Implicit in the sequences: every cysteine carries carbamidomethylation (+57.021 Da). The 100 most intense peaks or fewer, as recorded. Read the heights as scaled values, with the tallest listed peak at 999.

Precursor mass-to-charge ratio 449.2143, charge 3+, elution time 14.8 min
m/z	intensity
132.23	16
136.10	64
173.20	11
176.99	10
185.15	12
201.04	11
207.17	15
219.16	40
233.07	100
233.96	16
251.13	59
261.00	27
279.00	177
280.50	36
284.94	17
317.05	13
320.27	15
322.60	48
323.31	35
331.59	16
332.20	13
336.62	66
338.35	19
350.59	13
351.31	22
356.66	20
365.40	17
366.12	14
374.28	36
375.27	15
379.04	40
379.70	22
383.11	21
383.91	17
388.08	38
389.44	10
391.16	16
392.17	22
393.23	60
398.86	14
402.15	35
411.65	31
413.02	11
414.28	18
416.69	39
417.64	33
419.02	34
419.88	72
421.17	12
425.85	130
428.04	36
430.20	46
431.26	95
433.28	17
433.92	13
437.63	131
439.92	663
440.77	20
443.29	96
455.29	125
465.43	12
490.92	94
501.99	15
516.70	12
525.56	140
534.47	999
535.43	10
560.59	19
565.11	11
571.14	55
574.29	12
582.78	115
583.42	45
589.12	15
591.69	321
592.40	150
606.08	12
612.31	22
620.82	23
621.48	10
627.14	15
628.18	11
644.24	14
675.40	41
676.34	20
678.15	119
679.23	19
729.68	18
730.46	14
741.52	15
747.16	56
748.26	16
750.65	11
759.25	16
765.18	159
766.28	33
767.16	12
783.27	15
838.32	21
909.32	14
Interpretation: YDSAAYDDAVKK [0.99]
Formula: C59H88N14O22; Monoisotopic mass: 1344.6198 Da; Precursor mass error: +1.0 ppm; Taxon: Lactiplantibacillus plantarum; Measured neutral mass: 1344.621 Da; Stretches of unproven order: D7-A9, V10-K12
Identified fragments: 534.47: y10++, 591.69: y11++, 279.00: b2, 455.29: y8++, 582.78: y11-H2O++, 443.29: p-H2O+++, 490.92: y9++, 419.88: y7++, 251.13: a2, 675.40: y6, 374.28: y3, 261.00: b2-H2O, 838.32: y7, 676.34: y6 M+1

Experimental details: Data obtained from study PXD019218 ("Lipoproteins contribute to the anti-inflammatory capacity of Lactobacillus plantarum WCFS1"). Species of origin: Lactiplantibacillus plantarum WCFS1. Conditions of this sample: strain: WCFS1; material: culture supernatant proteins; medium: chemically defined medium; extract: TCA precipitation, SDS-PAGE gel slices; genotype: lgt deletion mutant; fraction: gel slice 1. Proteins were cut into peptides with trypsin. Recorded with CID fragmentation (instrument: LTQ Orbitrap). Low-resolution MS/MS; allow 0.5 m/z on fragment masses.